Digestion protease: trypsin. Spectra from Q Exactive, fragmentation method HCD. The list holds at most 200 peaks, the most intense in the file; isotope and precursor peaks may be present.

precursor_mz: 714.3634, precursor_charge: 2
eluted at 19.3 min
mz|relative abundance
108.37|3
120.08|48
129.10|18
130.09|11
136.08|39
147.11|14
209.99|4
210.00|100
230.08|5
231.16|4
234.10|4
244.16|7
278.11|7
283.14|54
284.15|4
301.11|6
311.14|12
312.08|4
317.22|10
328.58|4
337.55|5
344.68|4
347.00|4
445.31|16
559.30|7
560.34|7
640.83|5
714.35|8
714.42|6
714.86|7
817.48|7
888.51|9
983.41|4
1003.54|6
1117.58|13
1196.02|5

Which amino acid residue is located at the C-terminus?
K, that is, lysine.

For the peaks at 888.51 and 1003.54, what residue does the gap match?
Subtraction gives 115.03, which matches the residue mass of aspartate (D) (115.03).

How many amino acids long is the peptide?
12 amino acid residues.

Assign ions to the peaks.
120.08 [imm. F], 129.10 [y1-H2O], 130.09 [y1-NH3], 136.08 [imm. Y], 147.11 [y1], 230.08 [ND internal], 278.11 [YN internal], 283.14 [a2], 284.15 [a2 iso1], 301.11 [NDA internal], 311.14 [b2], 317.22 [y3], 445.31 [y4], 559.30 [y10(2+)], 560.34 [y5], 640.83 [y11(2+)], 817.48 [y7], 888.51 [y8], 983.41 [b8], 1003.54 [y9], 1117.58 [y10]

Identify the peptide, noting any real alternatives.
FYNDAEKDKGIK, probability 99%

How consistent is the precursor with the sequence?
m/z calculated: 714.3619. Resulting error: +2.1 ppm.

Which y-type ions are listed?
y1, y3, y4, y5, y7, y8, y9, y10 and y11.

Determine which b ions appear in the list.
b2 and b8.

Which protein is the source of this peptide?
Calreticulin (BOX15_Mlig004264g3, A0A267FN87), residues 54 to 65.